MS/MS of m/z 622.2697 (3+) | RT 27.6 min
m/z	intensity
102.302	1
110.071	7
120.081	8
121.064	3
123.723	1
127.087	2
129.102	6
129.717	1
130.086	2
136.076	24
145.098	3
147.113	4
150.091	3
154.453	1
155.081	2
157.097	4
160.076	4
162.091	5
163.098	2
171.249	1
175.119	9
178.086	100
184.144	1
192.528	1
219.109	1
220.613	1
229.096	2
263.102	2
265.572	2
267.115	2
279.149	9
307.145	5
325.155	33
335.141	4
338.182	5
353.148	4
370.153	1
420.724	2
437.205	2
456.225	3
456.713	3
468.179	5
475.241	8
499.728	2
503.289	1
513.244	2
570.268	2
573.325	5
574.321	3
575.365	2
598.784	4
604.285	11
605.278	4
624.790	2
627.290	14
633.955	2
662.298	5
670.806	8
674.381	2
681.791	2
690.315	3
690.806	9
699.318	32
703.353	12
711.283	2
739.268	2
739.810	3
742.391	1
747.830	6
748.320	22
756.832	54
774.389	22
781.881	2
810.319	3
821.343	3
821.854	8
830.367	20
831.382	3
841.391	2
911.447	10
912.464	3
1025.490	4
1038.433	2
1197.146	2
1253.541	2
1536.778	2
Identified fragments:
y1 +R 175.119
y2 +Y 338.182
y3 +H 475.241
y4 +E 604.285
y5 +V 703.353
y6 +A 774.389
y7 +H 911.447
y7^2+ 456.225
y8 +N 1025.490
y8^2+ 513.244
y9^2+ +N 570.268
y10^2+ +G 598.784
y11^2+ +G 627.290
y12^2+ +S 670.806
y13^2+ +G 699.318
y14^2+ +D 756.832
y15^2+ +F 830.367
b2 +[Acetyl]-YF 353.148
b3 +D 468.179
y12-17^2+ 662.298
y13-18^2+ 690.315
y13-17^2+ 690.806
y14-18^2+ 747.830
y14-17^2+ 748.320
y15-17^2+ 821.854
b2-18 335.141
a1 178.086
a2 325.155
internal FD 263.102
Imm-H 110.071
Imm-F 120.081
Imm-Y 136.076
First choice: [Acetyl]-YFDGSGGNNHAVEHYR
Reliability: very high
PTMs: acetylation on the N-terminus | Matched intensity: 78% | Backbone bonds with an ion: 15 of 15 | Species: Homo sapiens | Measured neutral mass: 1863.787 Da

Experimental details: This sample is of Homo sapiens origin. Cleaved with trypsin. Note that fragmentation was by HCD.